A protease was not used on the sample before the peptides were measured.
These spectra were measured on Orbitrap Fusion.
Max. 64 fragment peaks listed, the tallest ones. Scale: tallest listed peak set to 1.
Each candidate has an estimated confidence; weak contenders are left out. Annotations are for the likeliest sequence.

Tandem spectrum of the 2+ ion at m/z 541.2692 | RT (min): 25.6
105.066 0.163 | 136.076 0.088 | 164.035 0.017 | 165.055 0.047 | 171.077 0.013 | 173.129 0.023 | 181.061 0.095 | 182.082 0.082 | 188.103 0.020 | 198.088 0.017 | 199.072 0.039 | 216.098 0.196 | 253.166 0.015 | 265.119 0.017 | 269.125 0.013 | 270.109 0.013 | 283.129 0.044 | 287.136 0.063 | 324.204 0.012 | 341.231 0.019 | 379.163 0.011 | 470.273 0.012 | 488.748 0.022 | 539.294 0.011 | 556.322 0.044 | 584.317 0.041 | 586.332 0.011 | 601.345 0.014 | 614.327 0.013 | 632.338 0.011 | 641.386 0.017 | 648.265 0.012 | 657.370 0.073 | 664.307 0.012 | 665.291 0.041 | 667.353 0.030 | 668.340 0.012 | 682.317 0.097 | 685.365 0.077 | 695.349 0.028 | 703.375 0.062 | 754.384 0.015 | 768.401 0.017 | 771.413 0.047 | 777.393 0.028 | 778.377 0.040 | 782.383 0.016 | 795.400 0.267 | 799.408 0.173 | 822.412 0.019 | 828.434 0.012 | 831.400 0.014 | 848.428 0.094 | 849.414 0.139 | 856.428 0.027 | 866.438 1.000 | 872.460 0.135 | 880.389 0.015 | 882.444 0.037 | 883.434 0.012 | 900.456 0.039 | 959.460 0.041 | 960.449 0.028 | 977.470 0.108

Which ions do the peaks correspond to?
866.438 y7 | 795.400 y6 | 216.098 b2 | 799.408 b7 | 849.414 y7-NH3 | 872.460 a8 | 977.470 y8-NH3 | 682.317 y5 | 848.428 y7-H2O | 136.076 immonium Y | 182.082 y1 | 685.365 b6 | 657.370 a6 | 287.136 b3 | 771.413 a7 | 283.129 y2 | 556.322 b5 | 665.291 y5-NH3 | 778.377 y6-NH3 | 199.072 b2-NH3 | 900.456 b8 | 882.444 b8-H2O | 667.353 b6-H2O | 777.393 y6-H2O | 488.748 y8-H2O++ | 188.103 a2 | 341.231 internal ALR | 198.088 b2-H2O | 265.119 y2-H2O | 782.383 b7-NH3 | 270.109 b3-NH3 | 269.125 b3-H2O | 664.307 y5-H2O | 883.434 b8-NH3 | 470.273 internal ALRE | 668.340 b6-NH3 | 539.294 b5-NH3 | 379.163 y3-H2O

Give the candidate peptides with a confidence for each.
{"SQALRENTY": 0.99}